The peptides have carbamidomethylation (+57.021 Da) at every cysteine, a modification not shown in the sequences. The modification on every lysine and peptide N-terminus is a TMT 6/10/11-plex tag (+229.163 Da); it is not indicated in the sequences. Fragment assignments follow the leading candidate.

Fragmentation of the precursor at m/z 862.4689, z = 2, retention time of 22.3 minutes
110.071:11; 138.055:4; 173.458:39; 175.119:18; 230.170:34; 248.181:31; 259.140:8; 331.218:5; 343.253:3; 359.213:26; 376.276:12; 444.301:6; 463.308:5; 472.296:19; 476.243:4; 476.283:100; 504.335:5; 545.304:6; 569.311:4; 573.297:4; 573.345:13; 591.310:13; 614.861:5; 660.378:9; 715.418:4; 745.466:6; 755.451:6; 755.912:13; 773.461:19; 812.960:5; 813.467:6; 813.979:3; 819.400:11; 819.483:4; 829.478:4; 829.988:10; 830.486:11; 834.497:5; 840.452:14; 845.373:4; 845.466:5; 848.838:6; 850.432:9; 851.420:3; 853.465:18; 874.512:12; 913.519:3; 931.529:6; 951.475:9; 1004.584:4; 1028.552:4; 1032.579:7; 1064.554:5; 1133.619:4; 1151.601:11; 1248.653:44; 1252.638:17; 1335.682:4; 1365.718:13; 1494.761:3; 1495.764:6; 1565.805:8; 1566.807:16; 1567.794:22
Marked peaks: 175.12 is y1 | 476.28 is y4 | 591.31 is y5 | 850.43 is y8 | 951.48 is y9 | 476.24 is y9 2+ | 1064.55 is y10 | 1151.60 is y11 | 1252.64 is y12 | 1365.72 is y13 | 359.21 is b1 | 472.30 is b2 | 573.35 is b3 | 660.38 is b4 | 773.46 is b5 | 874.51 is b6 | 931.53 is b7 | 1032.58 is b8 | 1133.62 is b9 | 1248.65 is b10 | 1335.68 is b11 | 259.14 is y2-NH3 | 573.30 is y5-H2O | 755.45 is b5-H2O | 913.52 is b7-H2O | 331.22 is a1 | 444.30 is a2 | 745.47 is a5 | 1004.58 is a8 | 853.47 is p-H2O 2+ | 230.17 is cleaved tag
Proposed peptide: EITSLTGTTN[+0.9840]SITR, confident, 99%
Chemical formula: C69[13C]4H127N18[15N]O28
Precursor mass error: +1.7 ppm
Backbone bonds with an ion: 12 of 13
Source protein: Calcium-binding and spermatid-specific protein 1 (CABS1, Q96KC9)
Residues whose order the peaks leave open: I12-T13

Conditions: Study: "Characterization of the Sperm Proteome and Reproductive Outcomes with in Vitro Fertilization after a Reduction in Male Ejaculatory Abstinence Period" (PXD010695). The sample material stems from Homo sapiens. Digestion: trypsin. Peptides were fragmented with HCD and the spectra were recorded on Orbitrap Fusion.